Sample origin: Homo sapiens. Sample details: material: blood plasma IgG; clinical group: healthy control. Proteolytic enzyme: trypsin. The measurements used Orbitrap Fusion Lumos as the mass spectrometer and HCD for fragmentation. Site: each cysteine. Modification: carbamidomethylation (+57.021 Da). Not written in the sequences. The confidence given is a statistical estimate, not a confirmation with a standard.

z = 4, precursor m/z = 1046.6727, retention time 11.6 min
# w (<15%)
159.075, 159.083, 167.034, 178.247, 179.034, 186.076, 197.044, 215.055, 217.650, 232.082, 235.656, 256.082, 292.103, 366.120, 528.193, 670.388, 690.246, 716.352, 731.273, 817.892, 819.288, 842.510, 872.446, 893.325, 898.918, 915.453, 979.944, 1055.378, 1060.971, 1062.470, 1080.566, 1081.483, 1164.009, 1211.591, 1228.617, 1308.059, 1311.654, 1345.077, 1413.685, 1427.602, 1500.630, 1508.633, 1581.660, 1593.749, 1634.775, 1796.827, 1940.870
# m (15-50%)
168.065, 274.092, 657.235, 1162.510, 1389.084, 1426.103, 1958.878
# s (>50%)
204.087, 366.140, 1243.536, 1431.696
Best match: ENISDPTSPLR, glycosylated (about 2953 Da of glycan, composition uncertain), taking the precursor as the M+2 isotope peak
Match confidence: fairly confident
Precursor neutral mass: 4182.662 Da
Marked peaks: 670.388 is y6, 872.446 is y8, 168.065 is HexNAc-2H2O, 186.076 is HexNAc-H2O, 204.087 is HexNAc, 366.140 is HexHexNAc, 528.193 is Hex2HexNAc, 716.352 is Y1(2+), 817.892 is Y2(2+), 898.918 is Y3(2+), 979.944 is Y4(2+), 1060.971 is Y5(2+), 1228.617 is Y0, 1431.696 is Y1, 1634.775 is Y2, 1796.827 is Y3, 1958.878 is Y4